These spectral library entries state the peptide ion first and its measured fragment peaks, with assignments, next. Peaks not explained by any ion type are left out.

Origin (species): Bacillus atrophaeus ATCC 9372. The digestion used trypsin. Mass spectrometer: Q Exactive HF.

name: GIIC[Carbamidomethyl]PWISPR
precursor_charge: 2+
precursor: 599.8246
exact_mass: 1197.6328
#peak_mz,I,label
86.097,100,Imm-L/I
133.043,6,Imm-C(cam)
143.118,17,a2
159.091,6,Imm-W
171.113,10,b2
175.118,11,y1
201.124,5,int IS
272.171,6,y2
274.121,7,int IC[Carbamidomethyl]
284.196,14,b3
359.202,12,y3
378.213,11,y6^2
458.228,6,y7^2
472.285,4,y4
658.360,7,y5
755.419,61,y6
915.455,19,y7
1028.538,6,y8
END
ID confidence: confident

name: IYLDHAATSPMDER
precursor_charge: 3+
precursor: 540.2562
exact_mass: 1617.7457
#peak_mz,I,label
136.076,80,Imm-Y
175.119,24,y1
209.102,12,int HA
249.159,76,a2
253.092,16,int DH
277.154,22,b2
304.161,100,y2
324.144,44,y5^2
344.124,9,int PMD
366.174,22,int LDH
419.190,22,y3
437.212,10,int LDHA
550.227,28,y4
557.750,30,y10^2
647.279,83,y5
671.801,16,y12^2
672.302,17,y12^2 isotope
713.357,13,b6
734.311,28,y6
753.334,30,y13^2
784.393,11,b7
906.399,49,y8
977.435,48,y9
END
ID confidence: confident

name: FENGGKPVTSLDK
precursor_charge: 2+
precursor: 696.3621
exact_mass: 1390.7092
#peak_mz,I,label
120.081,62,Imm-F
129.102,35,y1-18
147.112,31,y1
249.124,51,a2
262.141,23,y2
277.116,45,b2
558.304,66,y11^2
563.302,25,y5
622.832,22,y12^2
759.424,100,y7
1115.601,33,y11
END
ID confidence: confident